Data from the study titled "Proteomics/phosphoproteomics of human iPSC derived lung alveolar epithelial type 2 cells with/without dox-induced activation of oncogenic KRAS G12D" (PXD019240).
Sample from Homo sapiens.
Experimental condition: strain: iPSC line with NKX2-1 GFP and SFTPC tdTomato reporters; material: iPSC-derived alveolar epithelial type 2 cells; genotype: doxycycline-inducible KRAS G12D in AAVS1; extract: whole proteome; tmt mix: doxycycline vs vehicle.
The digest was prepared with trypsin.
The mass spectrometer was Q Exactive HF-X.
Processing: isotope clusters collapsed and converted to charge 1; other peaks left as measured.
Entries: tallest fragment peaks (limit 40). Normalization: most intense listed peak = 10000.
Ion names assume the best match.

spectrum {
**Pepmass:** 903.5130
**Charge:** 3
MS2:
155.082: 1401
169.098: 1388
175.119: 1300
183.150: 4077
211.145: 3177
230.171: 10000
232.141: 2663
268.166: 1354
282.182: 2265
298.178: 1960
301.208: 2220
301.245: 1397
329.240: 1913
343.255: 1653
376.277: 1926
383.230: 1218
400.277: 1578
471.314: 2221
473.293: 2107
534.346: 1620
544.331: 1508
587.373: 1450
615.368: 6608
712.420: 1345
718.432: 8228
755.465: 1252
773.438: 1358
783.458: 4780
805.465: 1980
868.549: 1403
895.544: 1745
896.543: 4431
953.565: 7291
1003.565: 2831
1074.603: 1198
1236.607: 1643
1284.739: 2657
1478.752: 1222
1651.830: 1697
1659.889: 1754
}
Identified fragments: 155.08 = int. GP; 169.10 = int. AP; 183.15 = int. PL-CO; 211.15 = int. PL; 230.17 = tag ion; 268.17 = int. LGP; 282.18 = int. PAL; 298.18 = int. PLS; 376.28 = y1+; 383.23 = b6-H2O++; 473.29 = b2+; 534.35 = y3+; 544.33 = b3+; 587.37 = a4+; 615.37 = b4+; 712.42 = b5+; 718.43 = y5+; 755.47 = a6+; 783.46 = b6+; 805.47 = y6+; 868.55 = a7+; 896.54 = b7+; 953.57 = b8+; 1003.57 = y8+; 1074.60 = y9+; 1284.74 = y11+
Match: K(tmt)DAAPALGPLSSSPLATPSPSGTK(tmt) (prob. 99%)
Modified residues: a TMT 6/10/11-plex tag on K1 and a TMT 6/10/11-plex tag on K24; Formula: C114[13C]8H204N28[15N]2O38; Error: +0.4 ppm; Backbone bonds with an ion: 14 of 23; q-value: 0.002; Species: Homo sapiens; Stretches of unproven order: K1-D2, P9-S13, P14-L15, T17-P18, P20-S21, G22-T23